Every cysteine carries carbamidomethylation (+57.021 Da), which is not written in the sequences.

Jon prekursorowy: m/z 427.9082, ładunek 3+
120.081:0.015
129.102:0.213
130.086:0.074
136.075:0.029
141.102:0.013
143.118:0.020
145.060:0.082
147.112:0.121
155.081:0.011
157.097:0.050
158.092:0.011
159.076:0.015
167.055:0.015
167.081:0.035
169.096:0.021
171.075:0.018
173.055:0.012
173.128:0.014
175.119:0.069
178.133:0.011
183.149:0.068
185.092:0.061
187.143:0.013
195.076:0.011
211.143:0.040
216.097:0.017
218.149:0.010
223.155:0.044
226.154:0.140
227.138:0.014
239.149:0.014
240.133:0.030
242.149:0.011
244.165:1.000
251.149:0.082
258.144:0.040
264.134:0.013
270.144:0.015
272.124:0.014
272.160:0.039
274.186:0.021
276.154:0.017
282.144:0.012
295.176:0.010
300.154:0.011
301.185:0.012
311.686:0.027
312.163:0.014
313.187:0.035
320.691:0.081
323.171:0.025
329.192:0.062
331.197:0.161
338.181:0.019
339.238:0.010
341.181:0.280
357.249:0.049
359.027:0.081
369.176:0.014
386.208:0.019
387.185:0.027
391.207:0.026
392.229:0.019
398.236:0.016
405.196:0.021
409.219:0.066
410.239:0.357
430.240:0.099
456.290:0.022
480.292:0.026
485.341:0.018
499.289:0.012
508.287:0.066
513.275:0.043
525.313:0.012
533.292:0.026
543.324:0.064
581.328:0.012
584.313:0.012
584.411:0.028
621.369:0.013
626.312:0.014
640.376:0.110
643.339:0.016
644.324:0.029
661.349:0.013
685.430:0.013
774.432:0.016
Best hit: HLSAVLQKEEK
Assignment confidence: very high
Other contenders: none close
Modified residues: none
Chemical formula: C56H96N16O18
Theoretical neutral mass: 1280.7089 Da
Backbone bonds with an ion: 9 of 10
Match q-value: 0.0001
Protein: Fanconi anemia group J protein homolog (Brip1, Q5SXJ3)
Taxon: Mus musculus
Order taken from the database: H1-L2
Marked peaks:
- 129.102: y1-H2O
- 130.086: y1-NH3
- 147.112: y1
- 223.155: a2
- 251.149: b2
- 258.144: y2-H2O
- 276.154: y2
- 338.181: b3
- 387.185: y3-H2O
- 391.207: b4-H2O
- 405.196: y3
- 409.219: b4
- 480.292: a5
- 508.287: b5
- 533.292: y4
- 621.369: b6
- 643.339: y5-H2O
- 644.324: y5-NH3
- 661.349: y5
- 774.432: y6
Looks chimeric with: SGAPLTPGR (2+), giving b2 145.060, y1 175.119, b3 216.097, y3 329.192, y4 430.240, y5 543.324, y6 640.376

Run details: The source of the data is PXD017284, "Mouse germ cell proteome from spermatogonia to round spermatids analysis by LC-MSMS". Sample organism: Mus musculus. Experimental condition: material: male germ cells; fraction: fraction 2. The sample was digested using trypsin. Precursors were fragmented using HCD; instrument: Q Exactive HF.